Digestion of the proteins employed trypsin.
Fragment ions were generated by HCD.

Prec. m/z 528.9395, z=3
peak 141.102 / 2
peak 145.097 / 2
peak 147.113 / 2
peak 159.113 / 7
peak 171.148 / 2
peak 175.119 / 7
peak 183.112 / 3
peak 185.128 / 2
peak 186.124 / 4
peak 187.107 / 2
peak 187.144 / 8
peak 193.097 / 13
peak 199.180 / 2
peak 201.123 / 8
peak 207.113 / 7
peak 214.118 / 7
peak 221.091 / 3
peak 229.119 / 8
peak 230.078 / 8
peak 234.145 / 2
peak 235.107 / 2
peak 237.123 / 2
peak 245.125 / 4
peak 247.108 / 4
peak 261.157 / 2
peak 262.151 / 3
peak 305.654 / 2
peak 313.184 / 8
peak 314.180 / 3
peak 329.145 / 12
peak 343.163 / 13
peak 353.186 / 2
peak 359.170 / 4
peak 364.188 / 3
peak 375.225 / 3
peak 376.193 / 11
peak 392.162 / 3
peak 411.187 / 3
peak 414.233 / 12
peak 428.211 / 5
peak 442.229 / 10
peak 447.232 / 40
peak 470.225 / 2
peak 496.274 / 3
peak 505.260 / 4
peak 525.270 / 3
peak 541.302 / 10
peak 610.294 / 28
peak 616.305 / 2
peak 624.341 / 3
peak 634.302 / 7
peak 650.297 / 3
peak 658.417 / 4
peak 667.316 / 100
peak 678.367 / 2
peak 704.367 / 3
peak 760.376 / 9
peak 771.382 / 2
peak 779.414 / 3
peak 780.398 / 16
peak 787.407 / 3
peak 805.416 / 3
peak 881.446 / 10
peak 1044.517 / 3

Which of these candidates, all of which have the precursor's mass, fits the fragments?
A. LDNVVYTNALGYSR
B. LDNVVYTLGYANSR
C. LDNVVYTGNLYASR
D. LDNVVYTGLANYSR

LDNVVYTLGYANSR, option B. b and y ions matched to peaks: 11 for A, 16 for B, 11 for C and 13 for D.

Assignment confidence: 99%
Assigned peaks: 667.316 -> y6, 447.232 -> y4, 610.294 -> y5, 780.398 -> y7, 193.097 -> int. GY-28, 343.163 -> b3, 414.233 -> a4, 329.145 -> int. DNV, 376.193 -> y3, 881.446 -> y8, 442.229 -> b4, 541.302 -> b5, 229.119 -> b2, 230.078 -> int. DN, 201.123 -> a2, 175.119 -> y1, 207.113 -> int. YA-28, 214.118 -> int. NV, 428.211 -> int. DNVV, 245.125 -> y2-17, 186.124 -> int. NV-28, 359.170 -> y3-17, 650.297 -> y6-17, 262.151 -> y2, 1044.517 -> y9, 221.091 -> int. GY, 805.416 -> b7, 704.367 -> b6, 787.407 -> b7-18, 364.188 -> int. VYT, 305.654 -> y5^2, 235.107 -> int. YA